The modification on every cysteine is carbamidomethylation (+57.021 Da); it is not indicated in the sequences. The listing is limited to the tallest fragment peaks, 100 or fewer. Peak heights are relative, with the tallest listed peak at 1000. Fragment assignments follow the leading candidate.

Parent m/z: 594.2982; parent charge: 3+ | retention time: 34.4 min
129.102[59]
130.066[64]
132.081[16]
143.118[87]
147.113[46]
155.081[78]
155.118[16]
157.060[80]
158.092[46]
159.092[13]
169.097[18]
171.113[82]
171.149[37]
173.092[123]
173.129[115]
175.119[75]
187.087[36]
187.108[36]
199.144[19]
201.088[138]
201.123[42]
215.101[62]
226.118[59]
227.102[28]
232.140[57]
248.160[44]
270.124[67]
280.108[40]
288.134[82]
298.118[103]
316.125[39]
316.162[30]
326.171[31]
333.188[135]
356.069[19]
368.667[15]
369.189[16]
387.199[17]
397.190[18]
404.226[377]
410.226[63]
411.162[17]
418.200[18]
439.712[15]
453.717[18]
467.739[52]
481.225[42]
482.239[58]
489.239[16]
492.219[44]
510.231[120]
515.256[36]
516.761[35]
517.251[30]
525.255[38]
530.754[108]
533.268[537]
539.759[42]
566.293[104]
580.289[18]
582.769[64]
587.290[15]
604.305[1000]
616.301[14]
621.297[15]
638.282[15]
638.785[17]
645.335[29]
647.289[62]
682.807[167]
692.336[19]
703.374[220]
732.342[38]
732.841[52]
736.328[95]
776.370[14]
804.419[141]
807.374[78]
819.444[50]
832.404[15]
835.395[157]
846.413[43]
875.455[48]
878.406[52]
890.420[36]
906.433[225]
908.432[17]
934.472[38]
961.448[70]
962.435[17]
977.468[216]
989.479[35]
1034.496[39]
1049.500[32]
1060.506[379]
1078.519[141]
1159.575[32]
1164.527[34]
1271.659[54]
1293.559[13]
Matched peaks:
- 175.12: y1
- 232.14: y2
- 333.19: y3
- 404.23: y4
- 533.27: y5
- 604.31: y6
- 703.37: y7
- 804.42: y8
- 875.46: y9
- 1271.66: y13
- 215.10: b2
- 510.23: b5
- 736.33: b7
- 368.67: b7^2
- 835.40: b8
- 418.20: b8^2
- 906.43: b9
- 453.72: b9^2
- 977.47: b10
- 489.24: b10^2
- 1078.52: b11
- 539.76: b11^2
- 158.09: y1-NH3
- 316.16: y3-NH3
- 387.20: y4-NH3
- 515.26: y5-H2O
- 832.40: y17-H2O^2
- 492.22: b5-H2O
- 1060.51: b11-H2O
- 530.75: b11-H2O^2
- 1159.58: b12-H2O
- 580.29: b12-H2O^2
- 187.11: a2
- 482.24: a5
- 143.12: internal-VA-CO
- 155.08: internal-AT-H2O
- 171.11: internal-VA
- 173.09: internal-AT
- 173.13: internal-TV-CO
- 201.09: internal-AE
- 201.12: internal-TV
- 227.10: internal-PE
- 326.17: internal-PEV
- 411.16: internal-DASH
Peptide: VDASHPEVAATVAEATGR
Chance of being right: 0.99
PTMs: none
Calculated mass: 1779.8751 Da
Precursor error: -1.3 ppm
Cleavages seen: 13 of 17
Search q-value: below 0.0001
Taxon: Frankia alni
Likely interfering peptide: VVVNMGVGDAAR (2+, m/z 594.31): b2 199.14, y7 645.34, y8 776.37, y9 890.42, y10 989.48

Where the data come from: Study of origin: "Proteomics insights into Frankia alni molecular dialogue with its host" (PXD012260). Sample organism: Frankia alni ACN14a. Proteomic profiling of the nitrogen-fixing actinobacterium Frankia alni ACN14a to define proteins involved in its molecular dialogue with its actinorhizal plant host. Sample conditions: strain: ACN14a. The proteins were cleaved with trypsin. The peptides were measured on Q Exactive.